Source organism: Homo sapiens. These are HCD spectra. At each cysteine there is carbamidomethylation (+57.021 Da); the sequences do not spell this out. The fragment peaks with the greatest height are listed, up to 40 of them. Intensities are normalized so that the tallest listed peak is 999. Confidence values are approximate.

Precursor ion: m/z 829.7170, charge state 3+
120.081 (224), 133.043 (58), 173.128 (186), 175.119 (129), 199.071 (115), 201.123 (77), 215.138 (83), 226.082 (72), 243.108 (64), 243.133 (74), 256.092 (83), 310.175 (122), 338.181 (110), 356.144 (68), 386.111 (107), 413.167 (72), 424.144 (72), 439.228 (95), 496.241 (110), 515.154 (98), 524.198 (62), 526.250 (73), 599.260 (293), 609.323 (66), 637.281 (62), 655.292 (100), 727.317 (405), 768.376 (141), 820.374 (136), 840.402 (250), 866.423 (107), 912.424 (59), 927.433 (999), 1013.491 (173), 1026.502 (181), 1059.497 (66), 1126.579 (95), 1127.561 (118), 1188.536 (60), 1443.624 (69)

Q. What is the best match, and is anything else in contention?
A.
1) LEGPEEISGFEGDTVSLQCTYR, probability 0.99

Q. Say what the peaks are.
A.
120.081  immonium F
133.043  immonium C(cam)
173.128  int(IS-CO)
175.119  y1
201.123  int(IS)
215.138  a2
243.133  b2
338.181  y2
356.144  int(PEE)
413.167  int(EGPE)
439.228  y3
526.250  b5
599.260  y4
637.281  b6-H2O
655.292  b6
727.317  y5
768.376  b7
840.402  y6
912.424  b9
927.433  y7
1026.502  y8
1059.497  b10
1188.536  b11
1443.624  b14-H2O